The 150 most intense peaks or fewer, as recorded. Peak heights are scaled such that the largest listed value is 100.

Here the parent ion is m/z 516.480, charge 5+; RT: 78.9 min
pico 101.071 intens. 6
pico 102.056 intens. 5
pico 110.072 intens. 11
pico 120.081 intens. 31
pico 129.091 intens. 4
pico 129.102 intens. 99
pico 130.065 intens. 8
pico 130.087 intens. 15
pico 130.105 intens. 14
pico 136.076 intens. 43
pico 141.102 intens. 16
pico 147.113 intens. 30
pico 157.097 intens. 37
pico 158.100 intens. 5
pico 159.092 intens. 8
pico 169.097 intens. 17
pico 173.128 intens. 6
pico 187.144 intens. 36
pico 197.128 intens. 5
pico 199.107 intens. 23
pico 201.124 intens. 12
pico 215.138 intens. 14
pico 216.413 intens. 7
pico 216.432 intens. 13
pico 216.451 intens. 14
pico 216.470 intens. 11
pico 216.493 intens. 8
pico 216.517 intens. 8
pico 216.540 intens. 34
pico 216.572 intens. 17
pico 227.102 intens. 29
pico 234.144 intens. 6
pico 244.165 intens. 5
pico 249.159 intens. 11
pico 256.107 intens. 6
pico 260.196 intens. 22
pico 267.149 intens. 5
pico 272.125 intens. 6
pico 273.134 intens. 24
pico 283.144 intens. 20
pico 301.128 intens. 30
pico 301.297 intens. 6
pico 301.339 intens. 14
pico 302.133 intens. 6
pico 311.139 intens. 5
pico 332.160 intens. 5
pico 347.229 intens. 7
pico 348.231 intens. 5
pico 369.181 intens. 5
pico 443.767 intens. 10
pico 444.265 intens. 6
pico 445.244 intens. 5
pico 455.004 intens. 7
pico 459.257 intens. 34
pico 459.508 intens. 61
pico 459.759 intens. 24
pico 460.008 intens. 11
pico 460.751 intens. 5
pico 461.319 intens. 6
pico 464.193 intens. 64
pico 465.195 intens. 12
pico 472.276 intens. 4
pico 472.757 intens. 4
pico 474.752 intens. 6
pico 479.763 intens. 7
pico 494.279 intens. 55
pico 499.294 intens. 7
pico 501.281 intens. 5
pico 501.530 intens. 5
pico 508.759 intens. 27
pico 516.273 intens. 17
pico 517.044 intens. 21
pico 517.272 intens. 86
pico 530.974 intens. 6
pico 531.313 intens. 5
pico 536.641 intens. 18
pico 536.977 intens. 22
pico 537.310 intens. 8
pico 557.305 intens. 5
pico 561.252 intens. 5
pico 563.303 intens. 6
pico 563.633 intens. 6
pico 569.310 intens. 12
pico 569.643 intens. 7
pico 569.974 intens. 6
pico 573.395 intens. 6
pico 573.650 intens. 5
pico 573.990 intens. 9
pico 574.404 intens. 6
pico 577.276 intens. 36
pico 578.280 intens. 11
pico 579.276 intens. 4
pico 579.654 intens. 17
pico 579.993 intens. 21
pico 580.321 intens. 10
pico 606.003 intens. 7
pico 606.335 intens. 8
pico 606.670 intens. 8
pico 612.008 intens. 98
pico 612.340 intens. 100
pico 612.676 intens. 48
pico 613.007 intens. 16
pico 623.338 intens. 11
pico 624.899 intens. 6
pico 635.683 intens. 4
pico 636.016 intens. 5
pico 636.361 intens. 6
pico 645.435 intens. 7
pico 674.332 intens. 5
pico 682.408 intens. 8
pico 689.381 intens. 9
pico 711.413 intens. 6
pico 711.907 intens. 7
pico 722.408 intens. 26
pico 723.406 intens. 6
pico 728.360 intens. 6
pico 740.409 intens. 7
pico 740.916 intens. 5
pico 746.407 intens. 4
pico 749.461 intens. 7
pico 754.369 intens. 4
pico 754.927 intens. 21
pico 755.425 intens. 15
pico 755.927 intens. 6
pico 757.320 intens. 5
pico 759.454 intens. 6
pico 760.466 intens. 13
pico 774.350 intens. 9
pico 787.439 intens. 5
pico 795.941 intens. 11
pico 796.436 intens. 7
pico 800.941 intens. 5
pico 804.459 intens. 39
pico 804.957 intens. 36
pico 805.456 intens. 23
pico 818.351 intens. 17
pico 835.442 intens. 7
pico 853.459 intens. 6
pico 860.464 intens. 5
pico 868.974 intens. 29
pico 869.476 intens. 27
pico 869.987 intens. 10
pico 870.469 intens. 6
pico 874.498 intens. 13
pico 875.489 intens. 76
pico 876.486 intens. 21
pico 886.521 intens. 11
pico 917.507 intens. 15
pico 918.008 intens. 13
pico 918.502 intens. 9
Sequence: NWYLPAPEVSPRNPAHFRLVSK [almost certain, 99%]
Formula: C120H180N34O30 | Calculated mass: 2577.3605 Da | Share of listed intensity explained: 49% | Backbone bonds with an ion: 13 of 21 | From protein: Endoplasmic reticulum metallopeptidase 1 (Ermp1, Q3UVK0) | Location: 753-774 | Precursor neutral mass: 2577.364 Da | Order not shown by the fragments: N1-W2, P11-A15, F17-V20
Fragment annotation:
y1	147.113
y2	234.144
y6	749.461
y7	886.521
y7(2+)	443.767
y12(2+)	711.413
y13(2+)	754.927
y14(2+)	804.459
y14(3+)	536.641
y15(2+)	868.974
y15(3+)	579.654
y16(2+)	917.507
y16(3+)	612.008
y17(3+)	635.683
b2	301.128
b3	464.193
b4	577.276
b5	674.332
y1-H2O	129.102
y1-NH3	130.087
y4-NH3(2+)	215.138
y13-NH3(2+)	746.407
y14-NH3(2+)	795.941
y15-NH3(2+)	860.464
b13-NH3(2+)	754.369
a2	273.134
int(YLPA)	445.244
int(PAHFRL)	722.408
Imm-E	102.056
Imm-H	110.072
Imm-F	120.081
Imm-Y	136.076
Imm-W	159.092
y1-H2O isotope	130.105
b2 isotope	302.133
y7(2+) isotope	444.265
b3 isotope	465.195
y14(3+) isotope	536.977
y14(3+) 2nd isotope	537.310
b4 isotope	578.280
y15(3+) isotope	579.993
y16(3+) isotope	612.340
y16(3+) 2nd isotope	612.676
y16(3+) 3rd isotope	613.007
y17(3+) isotope	636.016
int(PAHFRL) isotope	723.406
y13(2+) isotope	755.425
y13(2+) 2nd isotope	755.927
y14-NH3(2+) isotope	796.436
y14(2+) isotope	804.957
y14(2+) 2nd isotope	805.456
y15(2+) isotope	869.476
y16(2+) isotope	918.008
y16(2+) 2nd isotope	918.502

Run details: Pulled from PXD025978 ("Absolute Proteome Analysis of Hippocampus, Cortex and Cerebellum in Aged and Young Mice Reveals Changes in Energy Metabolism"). The sample was obtained from Mus musculus. Sample conditions: strain: C57BL/10J; extract: SDS lysate, MED FASP LysC and trypsin digest. Proteolytic enzyme: trypsin. Run on Q Exactive HF, fragmented with HCD.